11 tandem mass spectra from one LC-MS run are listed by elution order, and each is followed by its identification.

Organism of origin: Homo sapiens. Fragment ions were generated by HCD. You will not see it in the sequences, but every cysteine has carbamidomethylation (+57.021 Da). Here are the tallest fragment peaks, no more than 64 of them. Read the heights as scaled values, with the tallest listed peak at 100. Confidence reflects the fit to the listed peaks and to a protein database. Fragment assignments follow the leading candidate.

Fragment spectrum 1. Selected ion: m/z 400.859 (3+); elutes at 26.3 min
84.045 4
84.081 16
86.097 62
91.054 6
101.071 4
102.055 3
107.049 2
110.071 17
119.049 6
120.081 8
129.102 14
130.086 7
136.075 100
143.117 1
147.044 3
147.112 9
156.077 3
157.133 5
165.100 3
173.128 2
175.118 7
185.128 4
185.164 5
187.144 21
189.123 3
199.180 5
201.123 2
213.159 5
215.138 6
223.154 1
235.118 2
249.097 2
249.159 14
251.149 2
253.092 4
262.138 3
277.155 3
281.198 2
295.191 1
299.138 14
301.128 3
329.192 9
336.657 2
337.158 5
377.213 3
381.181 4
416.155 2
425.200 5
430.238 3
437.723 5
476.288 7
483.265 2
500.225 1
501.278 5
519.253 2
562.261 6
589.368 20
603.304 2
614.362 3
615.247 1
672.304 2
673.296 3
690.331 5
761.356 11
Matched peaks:
- 84.05: immonium Q-NH3
- 84.08: immonium K-NH3
- 86.10: immonium L/I
- 101.07: immonium Q
- 110.07: immonium H
- 129.10: y1-H2O
- 130.09: y1-NH3
- 136.08: immonium Y
- 147.11: y1
- 157.13: internal LA-CO
- 185.13: internal LA
- 249.16: internal YL-CO
- 262.14: y2
- 277.16: internal YL
- 299.14: a2
- 301.13: internal HY
- 336.66: y5-H2O^2
- 381.18: y6^2
- 416.16: internal HYD
- 425.20: y3
- 437.72: y7^2
- 500.23: internal AQHY
- 519.25: y8^2
- 562.26: y4
- 672.30: y5-H2O
- 673.30: y5-NH3
- 761.36: y6
Shortlist:
* YYLAQHYDK (confidence 99%)
Monoisotopic mass: 1199.5611 Da
Residues whose order the peaks leave open: A4-Q5

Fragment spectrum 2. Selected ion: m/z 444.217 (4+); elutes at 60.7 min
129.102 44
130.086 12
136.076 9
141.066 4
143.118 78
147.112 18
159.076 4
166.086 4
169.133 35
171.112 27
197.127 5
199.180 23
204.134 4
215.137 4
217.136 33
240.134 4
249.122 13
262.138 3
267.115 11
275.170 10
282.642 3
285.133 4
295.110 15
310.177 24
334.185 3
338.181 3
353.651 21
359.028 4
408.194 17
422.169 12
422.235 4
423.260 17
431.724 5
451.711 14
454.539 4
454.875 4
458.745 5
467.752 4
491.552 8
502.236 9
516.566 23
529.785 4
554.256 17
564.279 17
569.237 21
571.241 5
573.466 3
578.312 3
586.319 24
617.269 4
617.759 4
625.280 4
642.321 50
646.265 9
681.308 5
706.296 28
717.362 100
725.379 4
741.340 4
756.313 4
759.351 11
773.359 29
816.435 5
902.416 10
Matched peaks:
- 129.10: y1-H2O
- 130.09: y1-NH3
- 147.11: y1
- 199.18: a2
- 262.14: y2
- 334.19: internal PVH
- 353.65: y5^2
- 422.17: y3
- 451.71: y7^2
- 454.54: y11^3
- 454.88: y11^3 iso1
- 502.24: y8^2
- 516.57: y13^3
- 554.26: y14^3
- 569.24: y4
- 681.31: y11^2
- 706.30: y5
- 756.31: internal PVHFCD
- 902.42: y7
Shortlist:
* ILGEKDDTPVHFCDK (confidence 99%)
Monoisotopic mass: 1772.8403 Da
Residues whose order the peaks leave open: G3-E4, K5-D7, P9-V10

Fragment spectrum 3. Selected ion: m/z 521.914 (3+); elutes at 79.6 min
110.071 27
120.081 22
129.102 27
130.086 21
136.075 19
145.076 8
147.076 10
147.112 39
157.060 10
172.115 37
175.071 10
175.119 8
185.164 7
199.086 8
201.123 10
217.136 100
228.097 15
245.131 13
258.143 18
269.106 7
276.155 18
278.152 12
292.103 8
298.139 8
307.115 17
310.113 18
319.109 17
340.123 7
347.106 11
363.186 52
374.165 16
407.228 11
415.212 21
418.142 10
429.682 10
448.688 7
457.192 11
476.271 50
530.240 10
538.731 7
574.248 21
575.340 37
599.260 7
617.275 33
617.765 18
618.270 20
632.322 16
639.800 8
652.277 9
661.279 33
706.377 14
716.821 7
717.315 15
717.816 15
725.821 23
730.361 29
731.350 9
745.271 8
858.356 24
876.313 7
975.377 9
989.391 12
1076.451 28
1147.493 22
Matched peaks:
- 110.07: immonium H
- 120.08: immonium F
- 129.10: y1-H2O
- 130.09: y1-NH3
- 147.11: y1
- 258.14: a3
- 276.16: y2
- 310.11: internal GDH
- 363.19: y3
- 429.68: b7^2
- 476.27: y4
- 575.34: y5
- 639.80: y10^2
- 706.38: y6
- 716.82: y12-H2O^2
- 717.32: y12-NH3^2
- 717.82: y12-NH3^2 iso1
- 725.82: y12^2
- 858.36: b7
- 989.39: b8
Shortlist:
* IGDHFCQMVISEK (confidence 99%)
Monoisotopic mass: 1562.7221 Da
Residues whose order the peaks leave open: G2-D3, H4-Q7

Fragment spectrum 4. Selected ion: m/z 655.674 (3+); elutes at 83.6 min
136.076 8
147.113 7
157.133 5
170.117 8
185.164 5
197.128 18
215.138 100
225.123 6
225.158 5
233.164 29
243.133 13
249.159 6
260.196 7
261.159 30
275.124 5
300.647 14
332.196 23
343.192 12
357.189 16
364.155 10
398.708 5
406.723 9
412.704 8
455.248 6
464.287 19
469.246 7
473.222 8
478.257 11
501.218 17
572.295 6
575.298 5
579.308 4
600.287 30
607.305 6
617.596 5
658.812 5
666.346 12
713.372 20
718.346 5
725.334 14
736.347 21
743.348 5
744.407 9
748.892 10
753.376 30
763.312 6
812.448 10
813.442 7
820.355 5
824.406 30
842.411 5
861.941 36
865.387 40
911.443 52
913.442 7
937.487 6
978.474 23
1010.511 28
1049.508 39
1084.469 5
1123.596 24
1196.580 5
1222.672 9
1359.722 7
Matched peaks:
- 147.11: y1
- 215.14: a2
- 225.12: b2-H2O
- 233.16: internal FI-CO
- 243.13: b2
- 260.20: y2
- 261.16: internal FI
- 275.12: internal HH
- 412.70: y8^2
- 464.29: y4
- 469.25: b8-H2O^2
- 478.26: b8^2
- 501.22: internal PEHH
- 579.31: y5
- 600.29: internal PEHHV
- 666.35: y6
- 713.37: internal PEHHVI
- 725.33: b6-H2O
- 736.35: y7-NH3
- 743.35: b6
- 748.89: y14^2
- 753.38: y7
- 824.41: y8
- 842.41: b7
- 861.94: y16^2
- 911.44: y9
- 937.49: b8-H2O
- 1010.51: y10
- 1123.60: y11
- 1222.67: y12
- 1359.72: y13
Shortlist:
* EIPEHHVIVSASSDGFIK (confidence 99%)
Monoisotopic mass: 1964.0003 Da
Residues whose order the peaks leave open: E1-I2, P3-E4, G15-F16

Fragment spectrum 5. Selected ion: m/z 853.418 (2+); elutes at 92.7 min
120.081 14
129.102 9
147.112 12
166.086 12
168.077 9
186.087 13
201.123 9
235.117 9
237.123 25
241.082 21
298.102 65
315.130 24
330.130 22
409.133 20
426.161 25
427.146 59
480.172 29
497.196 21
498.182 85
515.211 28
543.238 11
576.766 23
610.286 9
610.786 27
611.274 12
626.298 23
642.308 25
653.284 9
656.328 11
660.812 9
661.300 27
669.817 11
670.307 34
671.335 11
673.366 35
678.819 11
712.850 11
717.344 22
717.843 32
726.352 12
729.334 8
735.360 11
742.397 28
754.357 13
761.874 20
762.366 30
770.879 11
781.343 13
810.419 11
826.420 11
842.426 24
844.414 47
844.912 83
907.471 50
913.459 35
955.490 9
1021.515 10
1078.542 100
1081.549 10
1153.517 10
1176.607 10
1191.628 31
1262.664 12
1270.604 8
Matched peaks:
- 120.08: immonium F
- 166.09: y1
- 168.08: b2-H2O
- 186.09: b2
- 201.12: internal SL
- 235.12: internal PH
- 237.12: y2
- 298.10: b3-NH3
- 315.13: b3
- 330.13: internal EEA
- 426.16: b4-H2O
- 427.15: b4-NH3
- 497.20: b5-H2O
- 498.18: b5-NH3
- 515.21: b5
- 576.77: b11-H2O^2
- 610.29: b6-H2O
- 626.30: b12-H2O^2
- 669.82: b13-H2O^2
- 670.31: b13-NH3^2
- 673.37: y6
- 678.82: b13^2
- 726.35: b14-H2O^2
- 735.36: b14^2
- 761.87: b15-H2O^2
- 762.37: b15-NH3^2
- 770.88: b15^2
- 781.34: b8-H2O
- 810.42: y7
- 844.41: precursor-H2O^2
- 844.91: precursor-NH3^2
- 907.47: y8
- 1021.52: y9
- 1078.54: y10
- 1191.63: y11
- 1262.66: y12
Shortlist:
* QGEEAIGNPHHVSLAF (confidence 99%)
Monoisotopic mass: 1704.8220 Da
Residues whose order the peaks leave open: Q1-G2, H11-S13

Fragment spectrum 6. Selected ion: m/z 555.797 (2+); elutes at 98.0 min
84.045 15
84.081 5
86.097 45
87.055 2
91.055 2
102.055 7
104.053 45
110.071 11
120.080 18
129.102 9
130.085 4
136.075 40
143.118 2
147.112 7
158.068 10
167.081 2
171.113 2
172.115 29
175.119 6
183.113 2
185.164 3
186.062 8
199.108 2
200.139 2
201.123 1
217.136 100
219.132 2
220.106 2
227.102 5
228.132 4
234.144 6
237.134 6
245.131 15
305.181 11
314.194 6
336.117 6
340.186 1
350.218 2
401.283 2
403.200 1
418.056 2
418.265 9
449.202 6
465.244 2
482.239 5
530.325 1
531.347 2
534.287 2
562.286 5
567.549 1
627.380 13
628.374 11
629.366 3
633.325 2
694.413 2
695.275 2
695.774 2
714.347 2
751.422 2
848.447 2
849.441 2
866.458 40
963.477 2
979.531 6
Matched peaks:
- 84.08: immonium K-NH3
- 86.10: immonium L/I
- 104.05: immonium M
- 129.10: y1-H2O
- 130.09: y1-NH3
- 136.08: immonium Y
- 147.11: y1
- 217.14: a2
- 234.14: y2
- 245.13: b2
- 305.18: y3
- 336.12: internal N[Deamidated]GY
- 418.27: y4
- 449.20: internal LN[Deamidated]GY
- 531.35: y5
- 694.41: y6
- 848.45: y8-H2O
- 849.44: y8-NH3
- 866.46: y8
- 979.53: y9
Shortlist:
* MLN[Deamidated]GYLLASK (confidence 99%)
Monoisotopic mass: 1109.5791 Da
Residues whose order the peaks leave open: N3-G4

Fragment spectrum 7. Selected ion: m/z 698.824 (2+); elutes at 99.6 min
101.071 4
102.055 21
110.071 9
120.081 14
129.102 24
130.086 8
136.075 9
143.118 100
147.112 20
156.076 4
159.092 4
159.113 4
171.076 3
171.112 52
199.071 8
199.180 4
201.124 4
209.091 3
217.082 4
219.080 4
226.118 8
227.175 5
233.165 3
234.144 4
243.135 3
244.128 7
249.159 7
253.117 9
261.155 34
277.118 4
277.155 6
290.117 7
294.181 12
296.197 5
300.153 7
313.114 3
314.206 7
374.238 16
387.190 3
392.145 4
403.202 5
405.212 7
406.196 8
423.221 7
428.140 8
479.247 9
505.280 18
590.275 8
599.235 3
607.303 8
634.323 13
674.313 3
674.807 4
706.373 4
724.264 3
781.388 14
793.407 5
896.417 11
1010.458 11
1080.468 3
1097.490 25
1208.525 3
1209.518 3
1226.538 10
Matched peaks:
- 102.06: immonium E
- 120.08: immonium F
- 129.10: y1-H2O
- 130.09: y1-NH3
- 143.12: a2
- 147.11: y1
- 171.11: b2
- 199.07: internal ES-H2O
- 217.08: internal ES
- 243.14: internal LE
- 244.13: y2-NH3
- 261.16: y2
- 277.12: internal FE
- 300.15: b3
- 374.24: y3
- 387.19: b4
- 392.15: internal DFE
- 505.28: y4
- 599.24: b6-NH3
- 634.32: y5
- 781.39: y6
- 896.42: y7
- 1010.46: y8
- 1080.47: y9-NH3
- 1097.49: y9
- 1208.53: y10-H2O
- 1209.52: y10-H2O iso1
- 1226.54: y10
Shortlist:
* GLESNDFEMLNK (confidence 99%)
Monoisotopic mass: 1395.6340 Da
Residues whose order the peaks leave open: G1-L2

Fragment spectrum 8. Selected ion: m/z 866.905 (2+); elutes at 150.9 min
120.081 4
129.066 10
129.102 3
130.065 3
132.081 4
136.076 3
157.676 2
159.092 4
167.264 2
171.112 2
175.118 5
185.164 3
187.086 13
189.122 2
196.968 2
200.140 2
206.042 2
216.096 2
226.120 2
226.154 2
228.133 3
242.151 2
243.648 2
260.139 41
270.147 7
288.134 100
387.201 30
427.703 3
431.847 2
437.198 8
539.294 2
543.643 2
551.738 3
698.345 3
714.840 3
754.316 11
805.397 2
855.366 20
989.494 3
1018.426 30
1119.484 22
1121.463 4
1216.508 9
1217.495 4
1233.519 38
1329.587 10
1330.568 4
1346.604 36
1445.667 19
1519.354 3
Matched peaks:
- 136.08: immonium Y
- 159.09: immonium W
- 175.12: y1
- 200.14: internal LN-CO
- 216.10: internal NT
- 228.13: internal LN
- 260.14: a2
- 288.13: b2
- 387.20: b3
- 437.20: y3
- 698.35: b6-NH3
- 754.32: y6
- 855.37: y7
- 1018.43: y8
- 1119.48: y9
- 1233.52: y10
- 1329.59: y11-NH3
- 1346.60: y11
- 1445.67: y12
Shortlist:
* TWVLNTYTSTEMMR (confidence 99%)
Monoisotopic mass: 1731.7960 Da
Residues whose order the peaks leave open: T1-W2, S9-E11

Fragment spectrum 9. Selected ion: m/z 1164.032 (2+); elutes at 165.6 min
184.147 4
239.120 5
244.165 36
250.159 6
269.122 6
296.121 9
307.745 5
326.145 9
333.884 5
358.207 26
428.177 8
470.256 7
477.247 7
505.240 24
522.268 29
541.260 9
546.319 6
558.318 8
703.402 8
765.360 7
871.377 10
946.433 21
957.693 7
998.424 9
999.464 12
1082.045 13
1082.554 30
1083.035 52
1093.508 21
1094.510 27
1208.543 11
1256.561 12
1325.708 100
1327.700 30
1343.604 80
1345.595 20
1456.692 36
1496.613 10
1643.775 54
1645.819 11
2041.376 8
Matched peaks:
- 244.17: y2
- 358.21: y3
- 428.18: b4
- 470.26: internal ENLI
- 541.26: internal PSENL
- 558.32: y5
- 871.38: b8
- 946.43: y8
- 1093.51: y9
- 1094.51: y9 iso1
- 1256.56: y10
- 1343.60: y11
- 1456.69: y12
Shortlist:
* SDQPSENLISYFNNCTVNPK (confidence 90%)
Monoisotopic mass: 2326.0536 Da
Residues whose order the peaks leave open: S1-P4, S5-L8, N13-C15, T16-V17, P19-K20

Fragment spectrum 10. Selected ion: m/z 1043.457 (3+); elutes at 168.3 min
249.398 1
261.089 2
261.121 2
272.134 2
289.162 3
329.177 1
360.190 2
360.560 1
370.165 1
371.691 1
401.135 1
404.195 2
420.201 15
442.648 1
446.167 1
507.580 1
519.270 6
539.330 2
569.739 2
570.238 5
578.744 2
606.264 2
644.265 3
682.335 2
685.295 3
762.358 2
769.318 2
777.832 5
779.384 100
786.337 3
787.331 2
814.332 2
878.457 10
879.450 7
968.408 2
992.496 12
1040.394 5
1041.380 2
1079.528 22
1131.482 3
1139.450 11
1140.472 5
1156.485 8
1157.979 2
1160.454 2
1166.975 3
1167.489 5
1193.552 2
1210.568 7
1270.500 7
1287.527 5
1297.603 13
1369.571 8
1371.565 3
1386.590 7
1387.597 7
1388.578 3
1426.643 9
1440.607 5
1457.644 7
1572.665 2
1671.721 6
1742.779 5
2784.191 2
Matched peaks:
- 261.09: internal ME
- 261.12: internal PY
- 272.13: y2-NH3
- 289.16: y2
- 329.18: b3
- 360.19: internal VPY
- 420.20: y3
- 519.27: y4
- 569.74: b10-H2O^2
- 570.24: b10-NH3^2
- 578.74: b10^2
- 644.27: b11^2
- 682.34: y5
- 685.30: b12-NH3^2
- 762.36: y6-NH3
- 777.83: b15-NH3^2
- 779.38: y6
- 786.34: b15^2
- 814.33: b7
- 878.46: y7
- 992.50: y8
- 1040.39: b9-NH3
- 1079.53: y9
- 1139.45: b10-NH3
- 1156.49: b10
- 1166.98: b22-NH3^2
- 1193.55: y10-NH3
- 1210.57: y10
- 1270.50: b11-NH3
- 1287.53: b11
- 1297.60: y11
- 1369.57: b12-NH3
- 1386.59: b12
- 1387.60: b12 iso1
- 1426.64: y12
- 1440.61: b13-NH3
- 1457.64: b13
- 1671.72: y15
- 1742.78: y16
Shortlist:
* QSLMCGHQDVMVAGGMESMSNVPYVMNR (confidence 99%)
Monoisotopic mass: 3127.3476 Da
Residues whose order the peaks leave open: Q1-L3, M4-H7, Q8-V10, N27-R28

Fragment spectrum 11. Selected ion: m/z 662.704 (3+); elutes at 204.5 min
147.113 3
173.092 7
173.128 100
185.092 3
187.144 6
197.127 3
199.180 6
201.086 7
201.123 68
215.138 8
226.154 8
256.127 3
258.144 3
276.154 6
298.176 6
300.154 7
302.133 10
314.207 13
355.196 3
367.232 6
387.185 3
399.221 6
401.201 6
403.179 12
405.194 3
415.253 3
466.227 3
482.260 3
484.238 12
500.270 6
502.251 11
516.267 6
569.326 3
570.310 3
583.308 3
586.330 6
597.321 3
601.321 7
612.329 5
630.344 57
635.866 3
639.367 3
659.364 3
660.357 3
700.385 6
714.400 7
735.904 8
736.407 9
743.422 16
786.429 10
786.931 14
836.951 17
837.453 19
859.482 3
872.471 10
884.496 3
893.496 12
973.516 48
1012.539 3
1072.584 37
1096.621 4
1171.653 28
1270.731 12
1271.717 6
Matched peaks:
- 147.11: y1
- 173.09: internal TA
- 173.13: a2
- 187.14: internal LT-CO
- 197.13: internal LT-H2O
- 201.09: internal AE
- 201.12: b2
- 215.14: internal LT
- 226.15: internal PK
- 258.14: y2-H2O
- 276.15: y2
- 300.15: internal AEV
- 302.13: internal TAE
- 314.21: b3
- 355.20: internal PKE
- 387.19: y3-H2O
- 399.22: internal AEVV
- 401.20: internal TAEV
- 403.18: internal TTAE
- 405.19: y3
- 415.25: b4
- 484.24: internal PKEE
- 516.27: y4-NH3
- 569.33: b6-H2O
- 586.33: y10^2
- 612.33: y5-H2O
- 630.34: y5
- 635.87: y11^2
- 700.39: y12^2
- 735.90: y13^2
- 736.41: y13^2 iso1
- 743.42: y6
- 786.43: y14^2
- 786.93: y14^2 iso1
- 836.95: y15^2
- 837.45: y15^2 iso1
- 872.47: y7
- 884.50: y16-H2O^2
- 893.50: y16^2
- 973.52: y8
- 1072.58: y9
- 1096.62: b11-H2O
- 1171.65: y10
- 1270.73: y11
Shortlist:
* SLLTTAEVVVTEIPKEEK (confidence 99%)
Monoisotopic mass: 1985.0932 Da
Residues whose order the peaks leave open: S1-L2, P14-K15